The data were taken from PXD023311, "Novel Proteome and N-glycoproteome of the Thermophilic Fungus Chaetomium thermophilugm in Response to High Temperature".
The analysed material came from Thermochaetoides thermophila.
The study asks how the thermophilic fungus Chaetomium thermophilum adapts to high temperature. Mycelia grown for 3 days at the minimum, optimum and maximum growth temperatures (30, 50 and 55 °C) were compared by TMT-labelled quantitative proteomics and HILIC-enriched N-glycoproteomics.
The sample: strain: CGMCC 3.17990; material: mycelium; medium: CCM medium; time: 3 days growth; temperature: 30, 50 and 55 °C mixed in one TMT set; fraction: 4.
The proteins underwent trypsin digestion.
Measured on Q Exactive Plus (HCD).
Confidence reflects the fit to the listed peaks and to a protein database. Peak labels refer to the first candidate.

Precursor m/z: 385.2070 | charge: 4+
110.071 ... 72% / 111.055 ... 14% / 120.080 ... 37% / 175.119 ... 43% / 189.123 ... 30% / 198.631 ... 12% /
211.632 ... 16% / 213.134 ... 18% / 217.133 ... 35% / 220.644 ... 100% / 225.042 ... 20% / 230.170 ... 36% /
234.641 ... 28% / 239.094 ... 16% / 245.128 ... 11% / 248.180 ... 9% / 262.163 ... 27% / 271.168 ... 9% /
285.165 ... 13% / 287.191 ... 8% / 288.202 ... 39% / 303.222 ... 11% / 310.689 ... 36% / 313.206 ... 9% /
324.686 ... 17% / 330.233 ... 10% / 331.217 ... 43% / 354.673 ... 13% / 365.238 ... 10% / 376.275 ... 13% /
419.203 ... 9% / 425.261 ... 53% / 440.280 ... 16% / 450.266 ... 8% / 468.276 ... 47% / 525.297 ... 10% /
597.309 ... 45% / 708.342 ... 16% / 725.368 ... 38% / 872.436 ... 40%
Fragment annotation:
Imm-H 110.071
Imm-F 120.080
y(1) 175.119
y(3)++ 213.134
int(PF-CO) 217.133
tag ion 230.170
b(2)++ 234.641
int(PF) 245.128
b(3)++ 285.165
y(2) 288.202
a(1) 303.222
b(4)-H2O++ 324.686
b(1) 331.217
y(6)-NH3++ 354.673
y(3) 425.261
a(2) 440.280
b(2)-H2O 450.266
b(2) 468.276
y(5) 597.309
y(6)-NH3 708.342
y(6) 725.368
y(7) 872.436
Putative IDs: {"(+229.16)-THTPFQGDHLR": "confident, 99%"}
Chemical formula: C65[13C]4H105N20[15N]O19
Error: -0.7 ppm
Cleavages seen: 9 of 10
Species: Chaetomium thermophilum